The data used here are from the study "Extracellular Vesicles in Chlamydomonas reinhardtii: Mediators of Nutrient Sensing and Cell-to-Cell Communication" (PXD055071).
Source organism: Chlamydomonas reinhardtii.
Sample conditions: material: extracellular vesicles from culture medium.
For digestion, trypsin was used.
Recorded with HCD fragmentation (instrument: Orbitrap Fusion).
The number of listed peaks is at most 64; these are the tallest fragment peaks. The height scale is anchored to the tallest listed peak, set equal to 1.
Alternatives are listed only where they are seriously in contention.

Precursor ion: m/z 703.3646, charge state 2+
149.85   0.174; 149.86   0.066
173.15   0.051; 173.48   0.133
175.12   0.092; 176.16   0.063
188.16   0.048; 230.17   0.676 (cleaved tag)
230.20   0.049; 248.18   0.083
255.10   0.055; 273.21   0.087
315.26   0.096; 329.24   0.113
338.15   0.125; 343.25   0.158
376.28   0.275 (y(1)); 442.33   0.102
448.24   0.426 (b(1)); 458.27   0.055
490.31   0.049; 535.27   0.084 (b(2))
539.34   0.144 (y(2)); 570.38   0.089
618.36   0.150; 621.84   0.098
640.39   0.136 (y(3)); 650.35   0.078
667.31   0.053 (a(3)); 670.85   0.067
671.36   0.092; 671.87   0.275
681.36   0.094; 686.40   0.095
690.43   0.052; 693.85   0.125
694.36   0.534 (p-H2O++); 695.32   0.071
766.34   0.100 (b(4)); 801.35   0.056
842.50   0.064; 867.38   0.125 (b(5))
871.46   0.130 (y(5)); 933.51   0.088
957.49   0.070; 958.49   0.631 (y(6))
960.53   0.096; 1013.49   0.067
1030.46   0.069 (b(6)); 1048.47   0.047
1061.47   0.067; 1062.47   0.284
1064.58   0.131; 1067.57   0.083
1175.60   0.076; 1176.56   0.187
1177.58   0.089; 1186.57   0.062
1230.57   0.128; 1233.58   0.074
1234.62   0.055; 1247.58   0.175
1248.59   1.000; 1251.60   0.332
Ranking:
1) [TMT6plex]-W[Dioxidation]SC[Carbamidomethyl]ATYK[TMT6plex] (confidence 90%)
Formula: C57[13C]8H98N12[15N]2O18S
Calculated mass: 1404.7113 Da
Mass error: +2.4 ppm
Share of listed intensity explained: 36%
Precursor neutral mass: 1404.715 Da
Residues whose order the peaks leave open: C3-A4